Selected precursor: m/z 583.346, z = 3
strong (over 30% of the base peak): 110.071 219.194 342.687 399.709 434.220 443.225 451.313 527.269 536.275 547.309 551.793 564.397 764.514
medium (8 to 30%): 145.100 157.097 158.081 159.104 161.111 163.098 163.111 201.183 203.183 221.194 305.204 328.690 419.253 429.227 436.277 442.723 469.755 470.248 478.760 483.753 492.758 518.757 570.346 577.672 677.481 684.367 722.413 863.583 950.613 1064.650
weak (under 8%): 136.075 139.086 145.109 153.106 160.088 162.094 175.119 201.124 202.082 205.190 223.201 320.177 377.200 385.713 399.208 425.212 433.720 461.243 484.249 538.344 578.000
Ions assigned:
451.313	y1+
564.397	y2+
677.481	y3+
764.514	y4+
863.583	y5+
950.613	y6+
1064.650	y7+
419.253	b1+
547.309	b2+
684.367	b3+
342.687	b3++
399.709	b4++
443.225	b5++
492.758	b6++
536.275	b7++
434.220	b5-H2O++
483.753	b6-H2O++
484.249	b6-NH3++
527.269	b7-H2O++
577.672	p-NH3+++
201.124	SL internal
202.082	NS internal
110.071	imm. H
578.000	p-NH3+++ M+1
Interpretation: [iTRAQ8plex]-NQHNSVSLIK[iTRAQ8plex] - 99%
Chemical formula: C62[13C]14H130N22[15N]2O22
Calculated mass: 1747.0202 Da
Cleavages seen: 9 of 9
Neutral mass: 1747.016 Da
Residues the ladder does not order: none

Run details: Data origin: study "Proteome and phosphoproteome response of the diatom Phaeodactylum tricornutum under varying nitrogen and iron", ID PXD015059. Origin (species): Phaeodactylum tricornutum. The diatom Phaeodactylum tricornutum was grown under varying iron levels over a diel cycle, or under short-term nitrogen changes with different nitrogen sources. The proteome and phosphoproteome were profiled with iTRAQ labelling to find phosphorylation changes tied to nutrient status. Recorded for this sample: material: cells; fraction: fraction 1. Spectrometer: LTQ Orbitrap Velos.